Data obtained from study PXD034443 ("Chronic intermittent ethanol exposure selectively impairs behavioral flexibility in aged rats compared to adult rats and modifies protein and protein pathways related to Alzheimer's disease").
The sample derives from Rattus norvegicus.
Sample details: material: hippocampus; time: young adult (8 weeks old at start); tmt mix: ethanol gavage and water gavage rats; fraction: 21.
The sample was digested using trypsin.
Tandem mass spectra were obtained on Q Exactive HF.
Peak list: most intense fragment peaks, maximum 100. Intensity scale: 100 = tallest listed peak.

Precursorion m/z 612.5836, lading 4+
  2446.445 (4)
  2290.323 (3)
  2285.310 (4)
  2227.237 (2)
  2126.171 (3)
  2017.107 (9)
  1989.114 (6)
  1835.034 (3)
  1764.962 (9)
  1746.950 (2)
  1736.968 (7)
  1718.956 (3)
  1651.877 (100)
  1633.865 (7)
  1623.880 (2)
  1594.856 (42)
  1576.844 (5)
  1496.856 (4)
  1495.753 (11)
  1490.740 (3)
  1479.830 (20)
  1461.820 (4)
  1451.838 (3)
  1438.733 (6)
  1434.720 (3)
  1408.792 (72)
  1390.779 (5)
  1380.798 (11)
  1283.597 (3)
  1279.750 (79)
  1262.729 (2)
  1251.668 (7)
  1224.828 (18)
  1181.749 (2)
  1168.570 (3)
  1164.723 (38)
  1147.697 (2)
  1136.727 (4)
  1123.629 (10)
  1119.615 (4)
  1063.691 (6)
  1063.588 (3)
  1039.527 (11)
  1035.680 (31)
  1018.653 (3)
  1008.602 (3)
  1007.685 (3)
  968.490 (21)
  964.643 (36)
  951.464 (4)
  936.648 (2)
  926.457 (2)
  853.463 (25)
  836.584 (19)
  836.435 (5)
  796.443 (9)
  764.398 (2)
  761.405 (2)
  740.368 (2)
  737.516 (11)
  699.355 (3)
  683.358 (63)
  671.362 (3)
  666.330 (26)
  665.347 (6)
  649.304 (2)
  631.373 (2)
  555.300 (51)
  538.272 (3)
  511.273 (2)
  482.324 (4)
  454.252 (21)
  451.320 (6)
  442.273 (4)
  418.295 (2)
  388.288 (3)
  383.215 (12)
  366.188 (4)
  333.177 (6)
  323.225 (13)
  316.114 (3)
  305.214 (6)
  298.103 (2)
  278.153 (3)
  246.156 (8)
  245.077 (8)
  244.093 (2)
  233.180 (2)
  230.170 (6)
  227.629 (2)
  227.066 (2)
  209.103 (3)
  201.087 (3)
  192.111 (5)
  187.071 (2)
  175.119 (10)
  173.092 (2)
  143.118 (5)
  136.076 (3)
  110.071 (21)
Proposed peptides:
  (tmtpro)-K(tmtpro)VQAEDEAN(deam)GLQTAHAR	very strong, 99%
Mods: a TMTpro tag on the N-terminus, a TMTpro tag on K1 and deamidation on N9 | Mass error: -0.3 ppm | Intensity explained: 83% | Bond coverage: 16 of 16 | Precursor neutral mass: 2446.305 Da
Peak annotations: 110.071 [immonium H]; 173.092 [int(TA)]; 175.119 [y1+]; 187.071 [int(AN(deam))]; 192.111 [y3++]; 201.087 [int(AE)]; 209.103 [int(AH)]; 227.066 [int(ED-H2O)]; 227.629 [y4++]; 244.093 [int(AN(deam)G)]; 245.077 [int(ED)]; 246.156 [y2+]; 278.153 [y5++]; 298.103 [int(AED-H2O)]; 305.214 [cleaved tag]; 316.114 [int(AED)]; 333.177 [y6-H2O++]; 366.188 [y3-NH3+]; 383.215 [y3+]; 454.252 [y4+]; 538.272 [y5-NH3+]; 555.300 [y5+]; 631.373 [b6-H2O++]; 665.347 [y6-H2O+]; 666.330 [y6-NH3+]; 683.358 [y6+]; 737.516 [b1+]; 796.443 [y7+]; 836.435 [y8-NH3+]; 836.584 [b2+]; 853.463 [y8+]; 936.648 [a3+]; 951.464 [y9-NH3+]; 964.643 [b3+]; 968.490 [y9+]; 1007.685 [a4+]; 1018.653 [b4-NH3+]; 1035.680 [b4+]; 1039.527 [y10+]; 1136.727 [a5+]; 1147.697 [b5-NH3+]; 1164.723 [b5+]; 1168.570 [y11+]; 1262.729 [b6-NH3+]; 1279.750 [b6+]; 1283.597 [y12+]; 1380.798 [a7+]; 1390.779 [b7-H2O+]; 1408.792 [b7+]; 1451.838 [a8+]; 1461.820 [b8-H2O+]; 1479.830 [b8+]; 1576.844 [b9-H2O+]; 1594.856 [b9+]; 1623.880 [a10+]; 1633.865 [b10-H2O+]; 1651.877 [b10+]; 1736.968 [a11+]; 1746.950 [b11-H2O+]; 1764.962 [b11+]